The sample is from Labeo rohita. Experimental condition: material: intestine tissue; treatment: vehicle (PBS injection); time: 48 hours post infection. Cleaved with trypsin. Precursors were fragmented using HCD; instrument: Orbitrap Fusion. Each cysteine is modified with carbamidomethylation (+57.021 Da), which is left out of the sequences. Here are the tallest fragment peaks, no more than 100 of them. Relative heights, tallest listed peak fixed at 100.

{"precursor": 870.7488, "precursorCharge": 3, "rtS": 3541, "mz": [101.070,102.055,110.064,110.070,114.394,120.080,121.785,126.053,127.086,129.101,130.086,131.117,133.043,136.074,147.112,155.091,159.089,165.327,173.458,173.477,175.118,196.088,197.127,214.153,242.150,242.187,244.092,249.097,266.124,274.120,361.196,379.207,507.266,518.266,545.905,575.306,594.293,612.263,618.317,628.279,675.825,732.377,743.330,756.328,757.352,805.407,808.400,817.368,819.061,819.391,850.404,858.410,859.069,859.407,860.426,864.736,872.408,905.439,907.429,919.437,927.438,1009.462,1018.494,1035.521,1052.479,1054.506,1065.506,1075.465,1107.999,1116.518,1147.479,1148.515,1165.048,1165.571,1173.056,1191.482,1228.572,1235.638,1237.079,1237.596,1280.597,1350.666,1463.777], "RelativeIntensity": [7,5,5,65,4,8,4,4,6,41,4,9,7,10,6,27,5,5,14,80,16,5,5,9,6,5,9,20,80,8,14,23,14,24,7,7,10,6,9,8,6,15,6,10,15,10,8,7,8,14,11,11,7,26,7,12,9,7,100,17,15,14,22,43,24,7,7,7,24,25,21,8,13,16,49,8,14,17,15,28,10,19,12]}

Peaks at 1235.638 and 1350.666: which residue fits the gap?
The separation is 115.028, consistent with aspartate (D) at residue mass 115.027.

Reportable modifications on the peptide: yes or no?
No modification to report.

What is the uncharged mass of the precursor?
2609.225 Da, from (m/z − 1.00728) × 3.

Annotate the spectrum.
175.118 (y1), 850.404 (y7), 907.429 (y8), 1035.521 (y9), 518.266 (y9++), 1235.638 (y11), 618.317 (y11++), 1350.666 (y12), 675.825 (y12++), 732.377 (y13++), 927.438 (y16++), 1052.479 (y18++), 1116.518 (y19++), 1173.056 (y20++), 1237.079 (y21++), 266.124 (b2), 379.207 (b3), 507.266 (b4), 594.293 (b5), 757.352 (b6), 858.410 (b7), 1147.479 (b9), 1018.494 (y9-NH3), 1107.999 (y19-NH3++), 1228.572 (y21-NH3++), 249.097 (b2-NH3), 361.196 (b3-H2O), 872.408 (b15-NH3++), 864.736 (precursor-H2O+++), 214.153 (int(QI-CO)), 242.150 (int(QI)), 242.187 (int(LK)), 244.092 (int(NE)), 101.070 (imm(Q)), 102.055 (imm(E)), 110.070 (imm(H)), 133.043 (imm(C(cam))), 136.074 (imm(Y))

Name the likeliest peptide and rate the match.
HQIQSYTCEIDSLKGTNESLMR (99%)

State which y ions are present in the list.
y1, y7, y8, y9, y11, y12, y13, y16, y18, y19, y20 and y21.